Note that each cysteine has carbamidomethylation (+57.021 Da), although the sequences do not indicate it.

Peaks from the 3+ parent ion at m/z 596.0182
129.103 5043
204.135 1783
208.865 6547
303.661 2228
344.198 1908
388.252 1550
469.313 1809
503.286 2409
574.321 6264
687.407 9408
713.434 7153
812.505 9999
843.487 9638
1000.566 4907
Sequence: KVQLPFVMGVIADLAGK, 0.99
Modifications: none; Elemental formula: C83H140N20O21S; Calculated mass: 1785.0223 Da; Mass error: +5.9 ppm; Intensity explained: 88%; Bond coverage: 10 of 16; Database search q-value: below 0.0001; Precursor neutral mass: 1785.033 Da; Order taken from the database: K1-L4, P5-F6, L14-A15, G16-K17
Assignments: 129.103 y(1)-H2O | 204.135 y(2) | 344.198 PFV internal | 388.252 y(4) | 469.313 b(4) | 503.286 y(5) | 574.321 y(6) | 687.407 y(7) | 713.434 b(6) | 812.505 b(7) | 843.487 y(9) | 1000.566 b(9)

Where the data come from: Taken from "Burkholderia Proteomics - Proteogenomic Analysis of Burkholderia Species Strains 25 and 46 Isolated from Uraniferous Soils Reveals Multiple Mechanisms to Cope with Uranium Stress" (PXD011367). Organism: Burkholderia sp. H5.7(2011). Experimental condition: strain: SRS-46; genome: SAMN08567954; material: cells; treatment: uranyl nitrate; dose: 1000 µM uranium; time: 1 day; medium: 4 M medium with 0.04% yeast extract. Digested with trypsin. Spectra were acquired on Q Exactive.